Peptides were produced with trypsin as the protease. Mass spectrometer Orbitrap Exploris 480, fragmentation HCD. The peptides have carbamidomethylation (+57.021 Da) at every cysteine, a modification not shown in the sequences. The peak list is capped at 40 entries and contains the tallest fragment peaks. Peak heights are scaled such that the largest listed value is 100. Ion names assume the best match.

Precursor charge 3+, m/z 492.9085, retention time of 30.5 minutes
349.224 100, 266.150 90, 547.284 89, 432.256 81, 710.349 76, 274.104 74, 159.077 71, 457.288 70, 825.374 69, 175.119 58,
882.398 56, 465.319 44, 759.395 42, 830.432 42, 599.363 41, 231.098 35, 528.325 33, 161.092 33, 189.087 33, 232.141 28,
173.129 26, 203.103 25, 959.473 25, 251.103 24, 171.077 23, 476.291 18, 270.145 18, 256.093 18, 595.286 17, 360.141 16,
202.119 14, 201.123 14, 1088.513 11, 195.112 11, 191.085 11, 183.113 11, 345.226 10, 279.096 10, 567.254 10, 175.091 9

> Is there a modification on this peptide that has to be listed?
Negative.

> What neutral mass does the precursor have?
M = (m/z − 1.00728) × 3 = 1475.704 Da.

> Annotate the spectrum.
161.092 (a2); 171.077 (b2-18); 175.119 (y1); 189.087 (b2); 270.145 (b3-18); 360.141 (internal TEE); 457.288 (y4); 528.325 (y5); 595.286 (y11^2); 599.363 (y6); 759.395 (y7); 830.432 (y8); 959.473 (y9); 1088.513 (y10)

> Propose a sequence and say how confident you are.
  STVTEEACAAPGKR: 99%

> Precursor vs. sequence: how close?
m/z calculated: 492.9086. Resulting error: -0.1 ppm.

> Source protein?
Uncharacterized protein (101744608, A0A8R1WJX9), residues 46 to 59.